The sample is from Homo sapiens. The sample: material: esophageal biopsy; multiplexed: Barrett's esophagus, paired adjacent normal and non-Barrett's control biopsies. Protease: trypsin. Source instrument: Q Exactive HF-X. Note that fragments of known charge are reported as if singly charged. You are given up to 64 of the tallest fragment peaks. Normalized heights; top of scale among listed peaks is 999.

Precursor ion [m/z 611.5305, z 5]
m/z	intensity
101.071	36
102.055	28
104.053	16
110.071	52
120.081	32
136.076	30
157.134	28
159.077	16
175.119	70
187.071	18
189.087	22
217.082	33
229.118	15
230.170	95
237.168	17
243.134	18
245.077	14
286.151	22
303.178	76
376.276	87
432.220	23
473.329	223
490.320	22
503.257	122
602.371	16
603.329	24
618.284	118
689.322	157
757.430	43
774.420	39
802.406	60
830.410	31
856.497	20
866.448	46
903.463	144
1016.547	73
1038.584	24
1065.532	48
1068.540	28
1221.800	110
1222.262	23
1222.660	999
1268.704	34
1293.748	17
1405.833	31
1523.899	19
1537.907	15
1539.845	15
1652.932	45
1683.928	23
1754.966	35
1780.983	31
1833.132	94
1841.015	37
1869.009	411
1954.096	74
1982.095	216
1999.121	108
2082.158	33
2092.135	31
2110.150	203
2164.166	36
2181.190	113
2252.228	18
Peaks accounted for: 175.119 y1 +R | 303.178 y2 +Q | 432.220 y3 +E | 503.257 y4 +A | 618.284 y5 +D | 689.322 y6 +A | 802.406 y7 +I | 217.082 b2 +SE | 1038.584 b7 | 1523.899 b9 +K(tmt)Q | 1683.928 b10 +C(cam) | 1754.966 b11 +A | 1869.009 b12 +N | 1982.095 b13 +L | 2110.150 b14 +Q | 2181.190 b15 +A | 2252.228 b16 +A | 286.151 y2-NH3 | 2092.135 b14-H2O | 2164.166 b15-NH3 | 189.087 a2 | 1841.015 a12 | 1954.096 a13 | 2082.158 a14 | 101.071 imm(Q) | 102.055 imm(E) | 110.071 imm(H) | 230.170 intact tag
Suggested sequence: SEIDHVK(tmt)K(tmt)QC(cam)ANLQAAIADAEQR (99%)
PTMs: a TMT 6/10/11-plex tag on K7, a TMT 6/10/11-plex tag on K8 and carbamidomethylation on C10
Formula: C123[13C]8H219N37[15N]2O42S
Precursor mass error: +1.0 ppm
Bond coverage: 16 of 22
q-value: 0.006
Order taken from the database: S1-E2, I3-K7, K8-Q9